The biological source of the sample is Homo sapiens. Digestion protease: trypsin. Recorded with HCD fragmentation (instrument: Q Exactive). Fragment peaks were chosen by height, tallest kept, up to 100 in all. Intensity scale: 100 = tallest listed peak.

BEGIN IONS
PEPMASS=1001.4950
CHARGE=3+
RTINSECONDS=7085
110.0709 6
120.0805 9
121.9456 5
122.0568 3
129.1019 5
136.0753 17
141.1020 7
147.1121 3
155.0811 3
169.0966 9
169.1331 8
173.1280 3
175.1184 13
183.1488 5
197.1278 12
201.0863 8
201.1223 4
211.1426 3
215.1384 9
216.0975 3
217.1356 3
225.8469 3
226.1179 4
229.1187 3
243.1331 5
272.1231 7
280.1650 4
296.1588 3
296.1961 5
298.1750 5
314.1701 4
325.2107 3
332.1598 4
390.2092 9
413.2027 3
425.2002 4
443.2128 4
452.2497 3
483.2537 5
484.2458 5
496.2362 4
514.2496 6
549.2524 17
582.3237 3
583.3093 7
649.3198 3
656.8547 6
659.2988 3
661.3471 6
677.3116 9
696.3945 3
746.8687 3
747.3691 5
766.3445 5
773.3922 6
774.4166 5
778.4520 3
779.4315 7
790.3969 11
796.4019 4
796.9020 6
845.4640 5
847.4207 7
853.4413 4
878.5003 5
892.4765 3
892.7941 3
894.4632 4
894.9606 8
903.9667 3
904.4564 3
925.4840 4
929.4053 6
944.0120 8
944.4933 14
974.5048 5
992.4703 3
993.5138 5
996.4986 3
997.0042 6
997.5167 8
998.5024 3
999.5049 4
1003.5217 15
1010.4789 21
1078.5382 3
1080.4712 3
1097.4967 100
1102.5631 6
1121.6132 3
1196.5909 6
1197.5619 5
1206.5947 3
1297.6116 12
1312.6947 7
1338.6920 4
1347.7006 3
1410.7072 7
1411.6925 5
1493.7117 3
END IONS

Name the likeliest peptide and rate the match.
{"EIAEAYLGYPVTN[+0.9840]AVITVPAYFNDSQR": "highly likely, 90%"}

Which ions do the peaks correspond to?
120.0805 is Imm-F, 136.0753 is Imm-Y, 141.1020 is int PA-CO, 169.0966 is int PA, 169.1331 is int PV-CO, 173.1280 is int VT-CO, 175.1184 is y1, 197.1278 is int PV, 201.0863 is int AE, 201.1223 is int VT, 215.1384 is a2, 216.0975 is int SQ, 243.1331 is b2, 272.1231 is int AEA, 280.1650 is int PVT-H2O, 296.1588 is b3-H2O, 298.1750 is int PVT, 314.1701 is b3, 332.1598 is int PAY, 390.2092 is y3, 413.2027 is int PVTN[+0.9840], 425.2002 is b4-H2O, 443.2128 is b4, 496.2362 is b5-H2O, 514.2496 is b5, 549.2524 is y9²⁺, 583.3093 is int PVTN[+0.9840]AV, 649.3198 is a6, 659.2988 is b6-H2O, 677.3116 is b6, 746.8687 is y13-NH3²⁺, 747.3691 is y13-NH3²⁺+i, 766.3445 is y6, 790.3969 is b7, 847.4207 is b8, 929.4053 is y7, 992.4703 is b9-H2O, 997.0042 is y18²⁺, 1010.4789 is b9, 1078.5382 is y19²⁺, 1080.4712 is y9-NH3, 1097.4967 is y9, 1206.5947 is b11, 1297.6116 is y11, 1410.7072 is y12, 1493.7117 is b14

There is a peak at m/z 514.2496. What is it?
m/z 514.2496 is b5: the first 5 residues (EIAEA), charge 1+.